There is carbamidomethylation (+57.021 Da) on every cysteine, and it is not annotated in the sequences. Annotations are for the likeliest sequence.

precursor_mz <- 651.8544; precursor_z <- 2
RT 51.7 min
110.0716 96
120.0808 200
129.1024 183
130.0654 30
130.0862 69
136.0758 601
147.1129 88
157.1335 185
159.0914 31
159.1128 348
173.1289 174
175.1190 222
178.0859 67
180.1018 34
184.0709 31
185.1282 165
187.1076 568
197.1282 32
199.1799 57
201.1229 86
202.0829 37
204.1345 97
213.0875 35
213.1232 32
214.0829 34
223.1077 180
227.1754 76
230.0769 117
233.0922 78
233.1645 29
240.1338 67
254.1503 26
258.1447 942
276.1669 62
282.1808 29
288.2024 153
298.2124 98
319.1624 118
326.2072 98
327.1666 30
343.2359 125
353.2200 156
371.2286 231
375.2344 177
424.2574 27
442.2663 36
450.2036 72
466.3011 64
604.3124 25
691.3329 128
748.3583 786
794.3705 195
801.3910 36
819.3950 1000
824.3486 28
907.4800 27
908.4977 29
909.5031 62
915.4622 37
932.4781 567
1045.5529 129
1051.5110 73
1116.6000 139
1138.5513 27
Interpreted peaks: {"internal AL-CO": 157.13, "a(2)": 159.11, "internal VT-CO": 173.13, "y(1)": 175.12, "internal SN-H2O": 184.07, "internal AL": 185.13, "b(2)": 187.11, "internal LL-CO": 199.18, "internal VT": 201.12, "internal SN": 202.08, "internal LL": 227.18, "internal ND": 230.08, "b(3)-H2O": 240.13, "b(3)": 258.14, "y(2)": 276.17, "internal ALL": 298.21, "a(4)": 343.24, "b(4)-H2O": 353.22, "b(4)": 371.23, "y(3)": 375.23, "b(5)-H2O": 466.30, "y(6)": 691.33, "y(7)": 748.36, "y(8)-H2O": 801.39, "y(8)": 819.40, "y(9)": 932.48, "y(11)": 1116.60}
ID: SVALLAGSNDVTR 99%
Modifications: none | Monoisotopic mass: 1301.6939 Da | Precursor error: +0.2 ppm | Share of listed intensity explained: 68% | Cleavages seen: 9 of 12 | Protein: Alpha-2-macroglobulin bait region domain-containing protein (DPMN_178341, A0A9D4EAQ3) | Position in protein: 43-55 | Taxon: Dreissena polymorpha | Neutral mass: 1301.694 Da

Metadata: The analysed material came from Dreissena polymorpha. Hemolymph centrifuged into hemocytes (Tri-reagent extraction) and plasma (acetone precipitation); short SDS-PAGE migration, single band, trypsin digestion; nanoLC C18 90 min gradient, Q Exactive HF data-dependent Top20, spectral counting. Digestion protease: trypsin. Spectrometer: Q Exactive HF.